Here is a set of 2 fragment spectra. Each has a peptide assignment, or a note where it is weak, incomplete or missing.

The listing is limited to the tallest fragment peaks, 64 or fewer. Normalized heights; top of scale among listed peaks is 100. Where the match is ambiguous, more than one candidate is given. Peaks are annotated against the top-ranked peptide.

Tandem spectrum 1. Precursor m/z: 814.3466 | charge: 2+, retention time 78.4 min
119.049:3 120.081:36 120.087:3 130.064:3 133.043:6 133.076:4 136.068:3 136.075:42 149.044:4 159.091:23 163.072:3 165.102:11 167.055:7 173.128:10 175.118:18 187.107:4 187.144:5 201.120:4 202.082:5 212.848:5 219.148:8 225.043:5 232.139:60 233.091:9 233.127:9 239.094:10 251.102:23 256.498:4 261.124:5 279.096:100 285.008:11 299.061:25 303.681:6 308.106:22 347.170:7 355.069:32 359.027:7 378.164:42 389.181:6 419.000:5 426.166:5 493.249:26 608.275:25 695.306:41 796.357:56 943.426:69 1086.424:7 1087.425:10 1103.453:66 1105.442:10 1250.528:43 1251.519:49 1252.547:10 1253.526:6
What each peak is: y1 +R 175.118, y2 +G 232.139, y3 +N[Deamidated] 347.170, y5 +NF 608.275, y6 +S 695.306, y7 +T 796.357, y8 +F 943.426, y9 +C[Carbamidomethyl] 1103.453, y10 +F 1250.528, b2 +YD 279.096, b3 +V 378.164, y9-NH3 1086.424, a2 251.102, int SN 202.082, int FC[Carbamidomethyl] 308.106, imm. F 120.081, imm. C(cam) 133.043, imm. Y 136.075, y9-NH3 M+1 1087.425
Suggested sequence: YDVFC[Carbamidomethyl]FTSNFN[Deamidated]GR 70%; else YDVFC[Carbamidomethyl]FTSN[Deamidated]FNGR 25%
Positional isomers that this scan does not fully resolve.

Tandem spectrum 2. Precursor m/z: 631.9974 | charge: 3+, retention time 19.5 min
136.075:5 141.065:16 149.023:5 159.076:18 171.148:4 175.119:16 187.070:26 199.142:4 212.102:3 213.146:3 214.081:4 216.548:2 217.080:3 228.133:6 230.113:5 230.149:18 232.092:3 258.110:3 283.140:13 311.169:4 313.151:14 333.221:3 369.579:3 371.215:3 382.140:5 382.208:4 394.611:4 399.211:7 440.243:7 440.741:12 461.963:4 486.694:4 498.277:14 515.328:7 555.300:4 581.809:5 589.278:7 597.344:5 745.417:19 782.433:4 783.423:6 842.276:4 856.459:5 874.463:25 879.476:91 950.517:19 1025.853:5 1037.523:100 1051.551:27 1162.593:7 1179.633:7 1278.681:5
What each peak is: y1 +R 175.119, y3 +SH 399.211, y4 +V 498.277, y5 +V 597.344, y7 +GQ 782.433, y8 +P 879.476, y8²⁺ 440.243, y9 +A 950.517, y10 +T 1051.551, y11 +Q 1179.633, y12 +V 1278.681, b2 +GE 187.070, y11-NH3 1162.593, y11-NH3²⁺ 581.809, a2 159.076, int VV-CO 171.148, int VV 199.142, int QT-H2O 212.102, int SGS-H2O 214.081, int ES 217.080, int VQ 228.133, int QT 230.113, int SGS 232.092, int PGQ 283.140, int PGQV 382.208
Suggested sequence: GESGSVVVQTAPGQVVSHR 99%

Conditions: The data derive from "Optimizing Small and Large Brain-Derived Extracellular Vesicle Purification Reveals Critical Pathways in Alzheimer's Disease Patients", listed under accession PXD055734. Sample origin: Homo sapiens. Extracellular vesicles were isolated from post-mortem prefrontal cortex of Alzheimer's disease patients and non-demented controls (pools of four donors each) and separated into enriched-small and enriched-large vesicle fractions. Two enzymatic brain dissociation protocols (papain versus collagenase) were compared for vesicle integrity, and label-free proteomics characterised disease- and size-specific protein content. Experimental condition: material: brain-derived extracellular vesicles (prefrontal cortex, post-mortem); clinical group: Alzheimer's disease; extract: enriched-small extracellular vesicles; brain dissociation enzyme: papain. enzyme=trypsin. Measured on Q Exactive (HCD).